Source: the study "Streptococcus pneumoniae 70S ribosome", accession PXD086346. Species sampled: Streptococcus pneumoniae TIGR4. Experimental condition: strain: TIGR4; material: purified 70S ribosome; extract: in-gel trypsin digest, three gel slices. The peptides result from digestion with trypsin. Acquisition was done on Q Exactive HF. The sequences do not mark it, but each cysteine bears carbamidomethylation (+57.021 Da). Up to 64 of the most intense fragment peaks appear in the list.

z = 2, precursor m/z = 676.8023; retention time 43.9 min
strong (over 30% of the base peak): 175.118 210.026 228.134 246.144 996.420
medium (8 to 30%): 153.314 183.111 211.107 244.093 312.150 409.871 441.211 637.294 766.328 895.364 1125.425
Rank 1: LNETEEEFDAR, probability 0.99
PTMs: none; Elemental formula: C56H85N15O24; Precursor mass error: +0.6 ppm; Intensity explained: 50%; Bonds covered: 6 of 10; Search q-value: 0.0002; Taxon: Streptococcus pneumoniae; Neutral mass: 1351.590 Da
Fragment assignments:
ion	m/z
y1	175.12
b2-NH3	211.11
b2	228.13
int NE	244.09
y5	637.29
y6	766.33
y7	895.36
y8	996.42